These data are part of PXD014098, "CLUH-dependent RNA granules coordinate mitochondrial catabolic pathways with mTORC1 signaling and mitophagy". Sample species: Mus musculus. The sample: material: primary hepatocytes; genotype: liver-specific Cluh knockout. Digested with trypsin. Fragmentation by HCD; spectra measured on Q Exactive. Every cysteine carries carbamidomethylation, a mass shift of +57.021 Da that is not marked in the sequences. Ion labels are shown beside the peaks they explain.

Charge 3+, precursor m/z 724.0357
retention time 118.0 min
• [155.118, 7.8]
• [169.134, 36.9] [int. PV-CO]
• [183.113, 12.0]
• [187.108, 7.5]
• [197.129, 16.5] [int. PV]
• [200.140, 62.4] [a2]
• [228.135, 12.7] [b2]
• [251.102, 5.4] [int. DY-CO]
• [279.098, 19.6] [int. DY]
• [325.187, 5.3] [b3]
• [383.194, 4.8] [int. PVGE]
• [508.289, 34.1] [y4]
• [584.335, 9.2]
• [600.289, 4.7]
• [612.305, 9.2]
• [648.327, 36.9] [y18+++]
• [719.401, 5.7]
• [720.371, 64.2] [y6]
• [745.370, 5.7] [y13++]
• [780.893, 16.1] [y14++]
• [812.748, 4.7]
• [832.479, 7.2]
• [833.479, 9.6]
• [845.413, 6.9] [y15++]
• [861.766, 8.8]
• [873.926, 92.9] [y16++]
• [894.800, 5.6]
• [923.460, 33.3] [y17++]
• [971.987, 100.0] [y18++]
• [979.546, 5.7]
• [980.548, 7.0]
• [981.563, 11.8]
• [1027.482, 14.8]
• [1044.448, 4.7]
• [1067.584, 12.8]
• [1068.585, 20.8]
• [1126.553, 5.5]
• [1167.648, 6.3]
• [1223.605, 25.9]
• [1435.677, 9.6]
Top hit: NLPVGEAGRLAQEDPDYGLR (confidence 0.90)
Mods: none
Monoisotopic mass: 2169.0814 Da
Share of listed intensity explained: 72%
Protein's organism: Mus musculus
Neutral mass: 2169.085 Da
Order not fixed by the main ion series: N1-L2, G8-D14, P15-D16, Y17-R20